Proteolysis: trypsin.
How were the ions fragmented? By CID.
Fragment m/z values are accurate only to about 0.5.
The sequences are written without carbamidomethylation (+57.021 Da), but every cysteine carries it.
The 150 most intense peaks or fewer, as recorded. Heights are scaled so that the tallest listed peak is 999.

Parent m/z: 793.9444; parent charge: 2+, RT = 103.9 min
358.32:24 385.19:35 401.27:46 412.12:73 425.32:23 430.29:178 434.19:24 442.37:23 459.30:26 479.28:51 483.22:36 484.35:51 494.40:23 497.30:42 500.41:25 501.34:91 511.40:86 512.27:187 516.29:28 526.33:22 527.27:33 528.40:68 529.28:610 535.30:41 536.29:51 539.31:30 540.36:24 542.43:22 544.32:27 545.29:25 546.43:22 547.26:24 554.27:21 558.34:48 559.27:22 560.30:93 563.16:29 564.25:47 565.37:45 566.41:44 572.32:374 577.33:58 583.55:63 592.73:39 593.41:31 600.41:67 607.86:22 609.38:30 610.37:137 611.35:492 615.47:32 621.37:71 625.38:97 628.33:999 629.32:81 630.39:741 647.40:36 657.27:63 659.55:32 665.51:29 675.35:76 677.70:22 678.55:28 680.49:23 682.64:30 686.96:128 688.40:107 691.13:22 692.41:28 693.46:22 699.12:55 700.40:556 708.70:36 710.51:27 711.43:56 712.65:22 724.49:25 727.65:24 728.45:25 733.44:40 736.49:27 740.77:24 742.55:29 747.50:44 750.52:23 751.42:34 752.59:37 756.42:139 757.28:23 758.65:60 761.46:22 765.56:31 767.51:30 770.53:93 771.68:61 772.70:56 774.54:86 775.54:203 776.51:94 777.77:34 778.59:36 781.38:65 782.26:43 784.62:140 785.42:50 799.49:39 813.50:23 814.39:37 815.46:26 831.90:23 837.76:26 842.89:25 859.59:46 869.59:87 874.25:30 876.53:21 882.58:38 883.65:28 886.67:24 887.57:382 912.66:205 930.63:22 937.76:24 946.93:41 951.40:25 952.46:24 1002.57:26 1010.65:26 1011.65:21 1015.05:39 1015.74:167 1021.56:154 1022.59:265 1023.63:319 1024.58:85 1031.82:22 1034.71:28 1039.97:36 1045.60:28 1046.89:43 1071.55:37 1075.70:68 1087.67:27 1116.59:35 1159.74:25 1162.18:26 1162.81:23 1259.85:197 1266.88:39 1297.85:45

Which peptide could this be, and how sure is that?
1. VDIPSYLVKPGQTIG: 99%

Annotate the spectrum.
b4 (425.32), a5 (484.35), b5-H2O (494.40), b5 (512.27), y6 (572.32), y12^2 (630.39), b6 (675.35), y13^2 (686.96), y7 (700.40), b7-H2O (770.53), y8 (799.49), b8-H2O (869.59), b8 (887.57), y9 (912.66), b9 (1015.74), y10 (1075.70), y11 (1162.81), y12 (1259.85), b12 (1297.85)